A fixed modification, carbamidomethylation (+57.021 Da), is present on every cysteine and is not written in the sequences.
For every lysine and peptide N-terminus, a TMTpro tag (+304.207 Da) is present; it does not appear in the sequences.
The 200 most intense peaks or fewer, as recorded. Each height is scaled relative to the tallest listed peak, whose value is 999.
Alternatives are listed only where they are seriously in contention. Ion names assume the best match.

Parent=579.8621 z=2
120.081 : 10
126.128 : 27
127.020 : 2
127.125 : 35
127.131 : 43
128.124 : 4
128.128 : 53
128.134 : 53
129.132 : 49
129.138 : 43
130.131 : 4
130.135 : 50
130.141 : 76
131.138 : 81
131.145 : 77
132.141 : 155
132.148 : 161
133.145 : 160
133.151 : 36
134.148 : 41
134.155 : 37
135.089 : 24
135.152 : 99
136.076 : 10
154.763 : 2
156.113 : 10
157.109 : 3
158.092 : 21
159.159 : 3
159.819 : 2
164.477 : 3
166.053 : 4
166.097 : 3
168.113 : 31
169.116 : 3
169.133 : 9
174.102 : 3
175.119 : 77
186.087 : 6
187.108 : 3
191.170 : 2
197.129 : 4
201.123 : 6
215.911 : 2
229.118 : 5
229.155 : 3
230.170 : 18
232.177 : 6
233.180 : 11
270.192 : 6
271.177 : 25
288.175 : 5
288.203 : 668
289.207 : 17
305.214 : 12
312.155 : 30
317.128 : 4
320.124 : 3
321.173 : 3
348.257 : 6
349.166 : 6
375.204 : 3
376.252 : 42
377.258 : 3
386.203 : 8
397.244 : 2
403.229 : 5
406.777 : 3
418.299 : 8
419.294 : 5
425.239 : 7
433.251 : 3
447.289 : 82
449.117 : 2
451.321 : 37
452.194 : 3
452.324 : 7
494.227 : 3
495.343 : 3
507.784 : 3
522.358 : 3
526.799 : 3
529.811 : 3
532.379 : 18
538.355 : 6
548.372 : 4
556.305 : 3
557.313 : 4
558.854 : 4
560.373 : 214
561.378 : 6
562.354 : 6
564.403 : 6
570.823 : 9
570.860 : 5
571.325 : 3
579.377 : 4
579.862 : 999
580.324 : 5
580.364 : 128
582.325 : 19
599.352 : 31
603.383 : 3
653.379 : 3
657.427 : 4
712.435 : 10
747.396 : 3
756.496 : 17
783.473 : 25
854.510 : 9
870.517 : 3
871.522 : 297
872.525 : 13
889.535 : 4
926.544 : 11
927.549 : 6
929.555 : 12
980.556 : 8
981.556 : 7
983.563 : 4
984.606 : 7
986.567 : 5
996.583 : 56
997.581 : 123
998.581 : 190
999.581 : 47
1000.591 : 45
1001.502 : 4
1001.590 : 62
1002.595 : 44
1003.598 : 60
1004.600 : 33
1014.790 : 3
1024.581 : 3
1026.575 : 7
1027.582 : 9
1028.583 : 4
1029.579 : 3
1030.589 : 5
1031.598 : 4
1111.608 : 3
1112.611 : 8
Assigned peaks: y1 +R = 175.119; y2 +L = 288.203; y3 +D = 403.229; y5 +PV = 599.352; y6 +I = 712.435; y7 +A = 783.473; b1 +A = 376.252; b2 +A = 447.289; b3 +I = 560.373; b4 +P = 657.427; b5 +V = 756.496; b6 +D = 871.522; b7 +L = 984.606; y1-H2O = 157.109; y1-NH3 = 158.092; y2-H2O = 270.192; y2-NH3 = 271.177; y3-NH3 = 386.203; y5-NH3 = 582.325; a1 = 348.257; a2 = 419.294; a3 = 532.379; parent-H2O²⁺ = 570.860; parent²⁺ = 579.862; PV-CO internal = 169.133; PV internal = 197.129; DL-CO internal = 201.123; DL internal = 229.118; PVD internal = 312.155; IPVD internal = 425.239; intact tag = 305.214; tag reporter = 126.128; tag reporter = 127.125; tag reporter = 127.131; tag reporter = 128.124; tag reporter = 128.128; tag reporter = 128.134; tag reporter = 129.132; tag reporter = 129.138; tag reporter = 130.131; tag reporter = 130.135; tag reporter = 130.141; tag reporter = 131.138; tag reporter = 131.145; tag reporter = 132.141; tag reporter = 132.148; tag reporter = 133.145; tag reporter = 133.151; tag reporter = 134.148; tag reporter = 134.155; tag reporter = 135.152; y2 iso1 = 289.207; b1 iso1 = 377.258; b3 iso1 = 561.378; parent²⁺ iso1 = 580.364; b6 iso1 = 872.525
Candidate: AAIPVDLR - very high, 99%
Modifications: only the fixed ones; Monoisotopic mass: 1157.7093 Da; Share of listed intensity explained: 79%; Bond coverage: 7 of 7; Source protein: General transcription factor 3C polypeptide 5 (Gtf3c5, Q8R2T8); Species: Mus musculus

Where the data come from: The sample derives from Mus musculus. Experimental condition: extract: streptavidin-enriched biotinylated proteins; fraction: fraction 6. The peptides come from proteins digested with trypsin. For these spectra the fragmentation method was HCD.